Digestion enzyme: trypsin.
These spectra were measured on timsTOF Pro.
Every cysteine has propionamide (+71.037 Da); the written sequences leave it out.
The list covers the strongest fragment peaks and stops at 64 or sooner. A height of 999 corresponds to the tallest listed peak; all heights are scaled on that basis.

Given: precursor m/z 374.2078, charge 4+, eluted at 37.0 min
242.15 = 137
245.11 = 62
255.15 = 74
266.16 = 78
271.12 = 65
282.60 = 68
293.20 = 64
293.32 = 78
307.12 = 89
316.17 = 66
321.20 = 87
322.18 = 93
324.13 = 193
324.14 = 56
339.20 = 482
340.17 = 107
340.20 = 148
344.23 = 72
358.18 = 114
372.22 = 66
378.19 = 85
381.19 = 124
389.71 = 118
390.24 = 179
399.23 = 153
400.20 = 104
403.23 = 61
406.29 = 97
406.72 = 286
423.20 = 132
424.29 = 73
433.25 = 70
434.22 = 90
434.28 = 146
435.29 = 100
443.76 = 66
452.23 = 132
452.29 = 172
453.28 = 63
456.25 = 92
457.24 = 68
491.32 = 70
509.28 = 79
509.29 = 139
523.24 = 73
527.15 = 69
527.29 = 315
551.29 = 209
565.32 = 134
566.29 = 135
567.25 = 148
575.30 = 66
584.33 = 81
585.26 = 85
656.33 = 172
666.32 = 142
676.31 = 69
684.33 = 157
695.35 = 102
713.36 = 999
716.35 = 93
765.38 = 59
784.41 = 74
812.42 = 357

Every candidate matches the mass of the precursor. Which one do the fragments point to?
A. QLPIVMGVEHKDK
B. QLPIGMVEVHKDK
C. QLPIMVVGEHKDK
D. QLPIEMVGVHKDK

Option C: QLPIMVVGEHKDK.

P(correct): 0.99
Assigned peaks:
390.24  y3
527.29  y4
656.33  y5
713.36  y6
812.42  y7
406.72  y7^2+
456.25  y8^2+
242.15  b2
339.20  b3
452.29  b4
372.22  y3-H2O
509.28  y4-H2O
255.15  y4-H2O^2+
695.35  y6-H2O
321.20  b3-H2O
322.18  b3-NH3
434.28  b4-H2O
565.32  b5-H2O
566.29  b5-NH3
424.29  a4
266.16  internal HK
324.13  internal GEH
423.20  internal VGEH
452.23  internal GEHK